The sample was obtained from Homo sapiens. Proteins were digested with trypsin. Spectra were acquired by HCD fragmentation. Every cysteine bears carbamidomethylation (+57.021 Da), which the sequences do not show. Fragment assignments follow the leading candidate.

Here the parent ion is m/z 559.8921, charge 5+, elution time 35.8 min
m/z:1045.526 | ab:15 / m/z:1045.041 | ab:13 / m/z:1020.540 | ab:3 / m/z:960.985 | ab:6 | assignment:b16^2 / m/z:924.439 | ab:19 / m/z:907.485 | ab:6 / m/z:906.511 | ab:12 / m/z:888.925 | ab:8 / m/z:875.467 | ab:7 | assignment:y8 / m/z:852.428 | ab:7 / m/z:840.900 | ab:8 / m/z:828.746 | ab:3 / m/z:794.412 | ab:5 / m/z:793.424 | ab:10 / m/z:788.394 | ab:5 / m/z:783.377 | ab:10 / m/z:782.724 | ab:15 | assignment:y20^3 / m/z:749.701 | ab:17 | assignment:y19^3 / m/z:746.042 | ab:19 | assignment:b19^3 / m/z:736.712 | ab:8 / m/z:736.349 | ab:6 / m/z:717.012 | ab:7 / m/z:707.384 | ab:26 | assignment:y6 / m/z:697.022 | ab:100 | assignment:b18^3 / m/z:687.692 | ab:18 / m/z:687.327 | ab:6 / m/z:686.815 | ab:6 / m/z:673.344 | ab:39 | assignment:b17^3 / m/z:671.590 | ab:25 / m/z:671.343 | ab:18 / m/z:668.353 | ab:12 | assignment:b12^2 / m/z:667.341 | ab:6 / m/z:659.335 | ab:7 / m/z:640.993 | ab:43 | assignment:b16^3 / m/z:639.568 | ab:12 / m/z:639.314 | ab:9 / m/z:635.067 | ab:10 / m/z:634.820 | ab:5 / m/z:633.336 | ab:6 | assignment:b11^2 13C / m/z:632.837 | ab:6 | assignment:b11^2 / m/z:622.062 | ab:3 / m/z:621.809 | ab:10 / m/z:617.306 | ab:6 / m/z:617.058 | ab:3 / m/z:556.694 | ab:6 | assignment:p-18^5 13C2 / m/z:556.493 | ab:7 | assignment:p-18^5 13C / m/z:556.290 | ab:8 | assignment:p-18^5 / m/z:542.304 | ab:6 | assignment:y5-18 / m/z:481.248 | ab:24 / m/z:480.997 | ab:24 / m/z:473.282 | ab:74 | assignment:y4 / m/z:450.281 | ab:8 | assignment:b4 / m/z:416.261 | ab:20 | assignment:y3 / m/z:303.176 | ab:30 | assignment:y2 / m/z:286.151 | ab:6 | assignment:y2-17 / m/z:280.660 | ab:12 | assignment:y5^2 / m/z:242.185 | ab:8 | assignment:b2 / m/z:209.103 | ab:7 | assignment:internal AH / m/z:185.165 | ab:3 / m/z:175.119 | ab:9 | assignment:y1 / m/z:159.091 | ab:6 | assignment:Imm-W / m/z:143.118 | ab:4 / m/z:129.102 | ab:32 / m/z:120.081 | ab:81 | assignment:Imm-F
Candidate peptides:
#1 LKAHVVDRDTEAWQRDPAFSGLQR (confidence 99%)
Modified residues: none | Elemental formula: C122H191N39O37 | Mass error: -0.8 ppm | Share of listed intensity explained: 61% | Backbone bonds with an ion: 13 of 23 | Protein match: Endonuclease V (ENDOV, Q8N8Q3) | Residues: 24-47 | Species: Homo sapiens | Residues whose order the peaks leave open: L1-K2, A3-H4, V6-E11, W13-D16